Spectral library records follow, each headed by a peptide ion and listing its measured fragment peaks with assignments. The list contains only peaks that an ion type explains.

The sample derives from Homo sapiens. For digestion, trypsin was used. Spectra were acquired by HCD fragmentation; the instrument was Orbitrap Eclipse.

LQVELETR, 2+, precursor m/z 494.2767
```text
874.460: 11 y7
857.426: 17 y7-NH3
746.402: 100 y6
647.337: 28 y5
518.289: 17 y4
428.728: 15 y7-H2O^2+
405.211: 7 y3
276.166: 14 y2
242.150: 31 b2
225.123: 12 b2-NH3
175.119: 15 y1
158.092: 6 y1-NH3
```
Match confidence: 99%